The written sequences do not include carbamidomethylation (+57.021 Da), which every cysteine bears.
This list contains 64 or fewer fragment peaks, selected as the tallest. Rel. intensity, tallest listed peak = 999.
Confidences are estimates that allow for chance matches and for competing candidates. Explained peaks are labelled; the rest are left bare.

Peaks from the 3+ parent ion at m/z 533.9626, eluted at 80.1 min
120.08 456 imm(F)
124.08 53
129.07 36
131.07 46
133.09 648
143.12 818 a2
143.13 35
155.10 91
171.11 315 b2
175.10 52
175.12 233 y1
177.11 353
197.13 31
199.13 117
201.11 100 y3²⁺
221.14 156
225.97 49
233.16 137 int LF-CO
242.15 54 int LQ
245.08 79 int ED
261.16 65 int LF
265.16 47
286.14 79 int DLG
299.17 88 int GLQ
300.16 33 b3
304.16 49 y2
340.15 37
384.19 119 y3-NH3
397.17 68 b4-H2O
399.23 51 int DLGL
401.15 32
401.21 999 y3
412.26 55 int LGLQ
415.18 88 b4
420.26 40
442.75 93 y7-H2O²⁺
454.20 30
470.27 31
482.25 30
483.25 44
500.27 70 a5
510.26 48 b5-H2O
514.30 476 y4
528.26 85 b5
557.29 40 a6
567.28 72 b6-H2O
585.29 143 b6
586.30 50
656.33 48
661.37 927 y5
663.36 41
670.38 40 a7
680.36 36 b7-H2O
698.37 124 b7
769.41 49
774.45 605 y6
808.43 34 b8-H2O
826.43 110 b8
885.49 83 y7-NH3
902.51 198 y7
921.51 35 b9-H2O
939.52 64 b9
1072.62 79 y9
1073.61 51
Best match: GLEDLGLQLFIPER, 99%
Mods: none | Chemical formula: C73H118N18O22 | Matched intensity: 77% | Neutral mass: 1598.866 Da

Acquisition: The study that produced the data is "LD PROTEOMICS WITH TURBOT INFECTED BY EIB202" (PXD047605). Taxon: Scophthalmus maximus. The sample: material: liver lipid droplets; time: 48 hours post-injection; treatment: PBS injection (control). Cleaved with trypsin. Note that the data were acquired on Q Exactive HF with HCD fragmentation.